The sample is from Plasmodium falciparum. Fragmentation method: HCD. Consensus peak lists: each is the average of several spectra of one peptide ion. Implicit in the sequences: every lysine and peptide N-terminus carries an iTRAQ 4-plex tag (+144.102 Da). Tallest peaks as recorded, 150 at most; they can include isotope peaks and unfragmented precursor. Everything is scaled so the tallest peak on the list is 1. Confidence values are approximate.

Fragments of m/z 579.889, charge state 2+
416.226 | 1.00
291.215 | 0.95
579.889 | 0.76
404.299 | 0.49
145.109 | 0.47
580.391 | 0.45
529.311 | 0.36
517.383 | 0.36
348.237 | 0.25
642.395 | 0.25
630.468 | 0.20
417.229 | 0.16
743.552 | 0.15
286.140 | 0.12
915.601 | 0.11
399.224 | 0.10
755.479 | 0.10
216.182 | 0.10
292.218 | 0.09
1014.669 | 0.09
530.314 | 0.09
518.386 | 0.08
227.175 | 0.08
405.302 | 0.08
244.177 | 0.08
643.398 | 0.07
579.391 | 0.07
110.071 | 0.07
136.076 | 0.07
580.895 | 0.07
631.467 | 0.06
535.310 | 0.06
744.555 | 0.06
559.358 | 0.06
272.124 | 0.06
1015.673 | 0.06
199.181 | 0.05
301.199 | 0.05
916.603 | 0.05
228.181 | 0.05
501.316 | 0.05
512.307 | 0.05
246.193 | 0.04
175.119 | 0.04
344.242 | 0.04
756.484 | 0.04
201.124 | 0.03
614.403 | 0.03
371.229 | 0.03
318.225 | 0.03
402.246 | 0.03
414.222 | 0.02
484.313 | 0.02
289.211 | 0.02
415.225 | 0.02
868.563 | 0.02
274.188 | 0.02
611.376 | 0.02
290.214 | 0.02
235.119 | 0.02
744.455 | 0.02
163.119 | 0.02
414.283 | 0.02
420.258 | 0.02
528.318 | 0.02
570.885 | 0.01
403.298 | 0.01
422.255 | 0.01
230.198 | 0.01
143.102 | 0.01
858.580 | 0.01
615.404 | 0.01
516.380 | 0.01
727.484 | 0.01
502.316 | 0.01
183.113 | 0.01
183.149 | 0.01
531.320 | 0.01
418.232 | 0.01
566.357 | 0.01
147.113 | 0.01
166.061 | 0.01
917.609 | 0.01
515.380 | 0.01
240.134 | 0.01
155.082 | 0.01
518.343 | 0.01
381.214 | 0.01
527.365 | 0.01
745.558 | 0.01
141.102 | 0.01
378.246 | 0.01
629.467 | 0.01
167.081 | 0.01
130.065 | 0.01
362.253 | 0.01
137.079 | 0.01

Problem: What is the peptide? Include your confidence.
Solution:
- VGDIILIK, secure, 99%

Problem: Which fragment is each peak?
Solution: y1+ at 291.215 | y2+ at 404.299 | y3+ at 517.383 | y4+ at 630.468 | y5+ at 743.552 | y6+ at 858.580 | y7+ at 915.601 | b1+ at 244.177 | b2+ at 301.199 | b3+ at 416.226 | b4+ at 529.311 | b5+ at 642.395 | b6+ at 755.479 | b7+ at 868.563 | y1-NH3+ at 274.188 | a1+ at 216.182 | a4+ at 501.316 | a5+ at 614.403 | a6+ at 727.484 | precursor-H2O++ at 570.885 | precursor++ at 579.889 | internal II-CO at 199.181 | internal II at 227.175 | internal GDI at 286.140 | internal GDII at 399.224 | cleaved tag at 145.109 | y1+ 13C at 292.218 | y2+ 13C at 405.302 | b3+ 13C at 417.229 | b3+ 13C2 at 418.232 | a4+ 13C at 502.316 | y3+ 13C at 518.386 | b4+ 13C at 530.314 | b4+ 13C2 at 531.320 | precursor++ 13C at 580.391 | precursor++ 13C2 at 580.895 | a5+ 13C at 615.404 | y4+ 13C at 631.467 | b5+ 13C at 643.398 | y5+ 13C at 744.555 | y5+ 13C2 at 745.558 | b6+ 13C at 756.484 | y7+ 13C at 916.603 | y7+ 13C2 at 917.609